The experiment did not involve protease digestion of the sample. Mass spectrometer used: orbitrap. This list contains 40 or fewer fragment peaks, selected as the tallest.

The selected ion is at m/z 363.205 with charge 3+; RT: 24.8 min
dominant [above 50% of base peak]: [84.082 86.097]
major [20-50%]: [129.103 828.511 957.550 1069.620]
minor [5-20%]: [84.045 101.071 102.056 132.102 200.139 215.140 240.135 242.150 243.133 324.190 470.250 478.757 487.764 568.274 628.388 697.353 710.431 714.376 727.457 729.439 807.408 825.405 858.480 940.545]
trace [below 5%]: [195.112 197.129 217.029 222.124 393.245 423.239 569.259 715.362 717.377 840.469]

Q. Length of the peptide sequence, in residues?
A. It has 9 residues.

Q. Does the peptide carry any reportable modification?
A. The answer is no.

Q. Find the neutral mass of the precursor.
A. It is 1086.593 Da, since (m/z − 1.00728) × 3 gives that value.

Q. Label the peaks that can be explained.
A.
132.102,y1 +I
717.377,y6
423.239,y7^2 +K
487.764,y8^2 +E
243.133,b2 +LE
478.757,b8^2
242.150,y2-18
470.250,b8-17^2
215.140,a2
84.045,imm. E-18
84.082,imm. K-17
86.097,imm. L/I
101.071,imm. Q
102.056,imm. E

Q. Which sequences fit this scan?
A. LEKEEAKQI
Match probability: 0.99

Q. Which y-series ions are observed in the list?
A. y1, y6, y7 and y8.

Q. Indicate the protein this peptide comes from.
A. cAMP-dependent protein kinase type I-alpha regulatory subunit (PRKAR1A, P10644), residues 57 to 65.

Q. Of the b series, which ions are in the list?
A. b2 and b8.